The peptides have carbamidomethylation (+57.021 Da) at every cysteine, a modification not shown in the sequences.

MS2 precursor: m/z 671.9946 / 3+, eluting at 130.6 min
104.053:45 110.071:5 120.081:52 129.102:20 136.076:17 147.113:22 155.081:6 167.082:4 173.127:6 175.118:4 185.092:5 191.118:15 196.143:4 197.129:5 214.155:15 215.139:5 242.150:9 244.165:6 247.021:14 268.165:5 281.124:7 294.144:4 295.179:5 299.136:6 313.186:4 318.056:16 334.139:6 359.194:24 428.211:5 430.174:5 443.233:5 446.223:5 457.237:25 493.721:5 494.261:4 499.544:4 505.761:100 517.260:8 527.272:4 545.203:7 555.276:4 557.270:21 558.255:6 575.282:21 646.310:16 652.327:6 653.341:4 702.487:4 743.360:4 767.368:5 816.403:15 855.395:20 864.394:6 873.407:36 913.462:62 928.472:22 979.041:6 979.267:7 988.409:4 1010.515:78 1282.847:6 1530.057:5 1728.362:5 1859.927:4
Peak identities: y1 147.11, y3 359.19, y4 446.22, y5 517.26, y6 646.31, y8 816.40, y9 913.46, y9^2 457.24, y10 1010.52, y10^2 505.76, b2 242.15, b3 313.19, b5 575.28, b8 873.41, y1-H2O 129.10, y4-H2O 428.21, b3-H2O 295.18, b4-NH3 443.23, b5-H2O 557.27, b5-NH3 558.26, b8-H2O 855.40, a2 214.16, internal PG 155.08, internal PS-H2O 167.08, internal PS 185.09, internal PGI 268.17, internal PSN-H2O 281.12, internal PSN 299.14, internal AFD 334.14, internal PSNM 430.17, internal PPGIE 494.26, internal PGIEAS 555.28, immonium M 104.05, immonium F 120.08
Sequence: QIAFDPSNMPPGIEASPDK
Conf.: firm
Modified residues: none | Calculated monoisotopic mass: 2012.9513 Da | Protein: Catalase (CAT, P04040) | Position in protein: 331-349 | Neutral mass: 2012.962 Da | Residues whose order the peaks leave open: Q1-I2, F4-D5, P6-N8, G12-I13, P17-D18

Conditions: The sample was sourced from Homo sapiens. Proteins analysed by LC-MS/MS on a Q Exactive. Recorded for this sample: method: Q Exactive, LC-MS/MS. Method used for fragmentation: HCD.